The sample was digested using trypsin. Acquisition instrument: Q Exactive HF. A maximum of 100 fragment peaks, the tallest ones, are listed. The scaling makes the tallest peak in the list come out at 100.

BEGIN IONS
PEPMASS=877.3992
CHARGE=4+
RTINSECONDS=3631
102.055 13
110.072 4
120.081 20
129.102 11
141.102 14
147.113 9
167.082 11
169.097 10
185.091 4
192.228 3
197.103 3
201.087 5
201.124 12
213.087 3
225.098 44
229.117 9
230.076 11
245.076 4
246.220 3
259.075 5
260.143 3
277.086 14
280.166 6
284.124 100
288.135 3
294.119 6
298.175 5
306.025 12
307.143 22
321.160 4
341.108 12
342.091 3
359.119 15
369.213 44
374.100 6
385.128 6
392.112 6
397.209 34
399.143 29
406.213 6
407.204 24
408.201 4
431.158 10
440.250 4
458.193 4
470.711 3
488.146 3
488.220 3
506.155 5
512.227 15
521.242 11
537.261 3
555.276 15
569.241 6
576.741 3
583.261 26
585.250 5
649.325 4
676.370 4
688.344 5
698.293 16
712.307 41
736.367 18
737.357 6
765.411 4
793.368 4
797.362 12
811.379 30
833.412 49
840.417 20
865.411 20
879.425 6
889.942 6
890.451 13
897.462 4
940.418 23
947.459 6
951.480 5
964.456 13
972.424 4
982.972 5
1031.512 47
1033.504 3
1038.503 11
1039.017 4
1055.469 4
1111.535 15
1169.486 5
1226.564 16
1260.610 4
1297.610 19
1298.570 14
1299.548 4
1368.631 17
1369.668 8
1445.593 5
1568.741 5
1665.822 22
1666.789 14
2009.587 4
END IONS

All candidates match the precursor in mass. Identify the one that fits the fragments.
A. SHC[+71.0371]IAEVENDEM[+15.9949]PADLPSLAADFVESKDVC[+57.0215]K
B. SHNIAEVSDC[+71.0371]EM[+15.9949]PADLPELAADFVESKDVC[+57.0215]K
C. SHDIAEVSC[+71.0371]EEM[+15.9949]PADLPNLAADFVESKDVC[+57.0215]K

Candidate A. Looking at matched b and y ions, we get 29 for A, 12 for B and 12 for C.

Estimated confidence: good, 90%
Assignments: int PAD (284.124), y15^2 (833.412), y19^2 (1031.512), b2 (225.098), int PSLA (369.213), b6 (712.307), int PADL (397.209), b7 (811.379), b3 (399.143), b5 (583.261), b8 (940.418), y2 (307.143), y15 (1665.822), immonium F (120.081), y7 (865.411), y11 (1297.610), y6 (736.367), y12 (1368.631), y10 (1226.564), int END (359.119), b4 (512.227), y9 (1111.535), int PSLAAD (555.276), int EM[+15.9949] (277.086), int PA-28 (141.102), immonium E (102.055), y16^2 iso1 (890.451), int END-18 (341.108), int SL (201.124), int ND (230.076), y4 (521.242), int PS-18 (167.082), y1-18 (129.102), int PA (169.097), int M[+15.9949]PAD (431.158), y1 (147.113), int EV (229.117), y16^2 (889.942), int DEM[+15.9949]-18 (374.100), int LPS-18 (280.166), y17^2 (947.459), int DEM[+15.9949] (392.112), y3 (406.213), int NDEM[+15.9949] (506.155), y14 (1568.741), b10^2 (585.250), int LPS (298.175), y18^2 (982.972), int EM[+15.9949]-18 (259.075), b10 (1169.486), b12 (1445.593), int AE (201.087), int PSLAA (440.250), int PS (185.091), b7-18 (793.368), int DE (245.076), immonium H (110.072), y5 (649.325), int C[+71.0371]IAE (488.220), int C[+71.0371]I-28 (260.143), b10-17^2 (576.741), b8^2 (470.711), int C[+71.0371]I (288.135), a2 (197.103)